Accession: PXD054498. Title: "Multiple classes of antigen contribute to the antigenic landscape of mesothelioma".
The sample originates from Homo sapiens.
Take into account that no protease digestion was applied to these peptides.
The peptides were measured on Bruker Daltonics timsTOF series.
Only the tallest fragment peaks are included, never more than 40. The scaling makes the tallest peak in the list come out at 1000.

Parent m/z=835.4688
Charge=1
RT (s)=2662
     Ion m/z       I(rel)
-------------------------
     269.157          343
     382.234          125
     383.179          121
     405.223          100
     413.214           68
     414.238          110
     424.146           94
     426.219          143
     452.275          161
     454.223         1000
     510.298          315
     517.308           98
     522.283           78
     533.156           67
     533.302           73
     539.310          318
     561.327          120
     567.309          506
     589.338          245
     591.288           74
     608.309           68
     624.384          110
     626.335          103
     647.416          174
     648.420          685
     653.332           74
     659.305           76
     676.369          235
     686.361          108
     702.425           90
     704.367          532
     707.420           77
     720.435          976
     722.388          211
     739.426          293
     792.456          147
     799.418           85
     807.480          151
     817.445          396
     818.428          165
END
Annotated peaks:
269.157 y(2)
382.234 y(3)
383.179 b(4)
452.275 internal PLGAI
454.223 b(5)
510.298 y(5)
539.310 a(6)
567.309 b(6)
589.338 internal PLGAIH
676.369 a(7)
686.361 b(7)-H2O
704.367 b(7)
720.435 y(7)
817.445 precursor-H2O
818.428 precursor-NH3
Best match: DPLGAIHL
Match confidence: 99%
Runners-up: -
Modifications: none
Formula: C38H62N10O11
Error: +1.9 ppm
Matched intensity: 62%
Bond coverage: 6 of 7
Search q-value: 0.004
Protein: Pleckstrin (PLEK, P08567)
Location: 285-292
Protein's organism: Homo sapiens
Neutral mass: 834.462 Da
Order not fixed by the main ion series: P2-L3